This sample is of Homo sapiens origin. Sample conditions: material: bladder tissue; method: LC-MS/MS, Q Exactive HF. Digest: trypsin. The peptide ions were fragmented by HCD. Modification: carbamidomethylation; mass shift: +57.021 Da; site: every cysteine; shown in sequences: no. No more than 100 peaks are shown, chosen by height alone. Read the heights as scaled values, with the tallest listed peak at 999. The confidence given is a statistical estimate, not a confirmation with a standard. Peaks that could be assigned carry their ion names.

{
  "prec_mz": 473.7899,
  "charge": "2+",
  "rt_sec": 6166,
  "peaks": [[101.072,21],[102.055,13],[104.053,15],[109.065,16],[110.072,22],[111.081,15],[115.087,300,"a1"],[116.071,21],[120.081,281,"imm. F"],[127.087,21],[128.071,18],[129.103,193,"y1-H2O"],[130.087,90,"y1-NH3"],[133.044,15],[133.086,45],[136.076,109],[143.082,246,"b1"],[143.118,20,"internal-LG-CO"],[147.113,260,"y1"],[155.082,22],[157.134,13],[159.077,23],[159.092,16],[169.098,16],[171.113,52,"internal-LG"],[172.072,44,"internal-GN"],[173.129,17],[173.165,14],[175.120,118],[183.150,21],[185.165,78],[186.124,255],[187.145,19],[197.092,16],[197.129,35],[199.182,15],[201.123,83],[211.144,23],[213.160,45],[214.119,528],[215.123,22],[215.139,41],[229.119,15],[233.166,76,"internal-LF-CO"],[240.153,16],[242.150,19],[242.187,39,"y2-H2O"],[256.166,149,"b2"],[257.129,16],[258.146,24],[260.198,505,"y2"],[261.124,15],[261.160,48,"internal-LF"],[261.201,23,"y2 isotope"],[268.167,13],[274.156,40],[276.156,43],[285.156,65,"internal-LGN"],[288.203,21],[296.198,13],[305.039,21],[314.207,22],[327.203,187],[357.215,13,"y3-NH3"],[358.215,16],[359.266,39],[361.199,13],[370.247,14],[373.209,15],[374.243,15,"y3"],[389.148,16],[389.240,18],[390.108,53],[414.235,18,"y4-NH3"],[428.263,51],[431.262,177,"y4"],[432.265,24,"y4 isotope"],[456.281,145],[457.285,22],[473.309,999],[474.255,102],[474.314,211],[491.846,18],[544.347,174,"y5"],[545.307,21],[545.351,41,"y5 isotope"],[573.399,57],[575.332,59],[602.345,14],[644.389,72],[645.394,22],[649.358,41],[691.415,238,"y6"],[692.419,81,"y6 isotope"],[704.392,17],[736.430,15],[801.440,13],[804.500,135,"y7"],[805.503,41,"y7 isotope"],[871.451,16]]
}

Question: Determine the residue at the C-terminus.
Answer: The residue is lysine (K).

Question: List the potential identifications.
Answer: [+43.0058]-VLFLGNLK (prob. 99%)

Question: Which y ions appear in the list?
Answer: y1, y2, y3, y4, y5, y6 and y7.

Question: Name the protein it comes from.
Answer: Coronin-2A (CORO2A, Q92828), residues 228 to 235.

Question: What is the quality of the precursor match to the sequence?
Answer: Referenced to the computed m/z of 473.7897, the error is +0.5 ppm.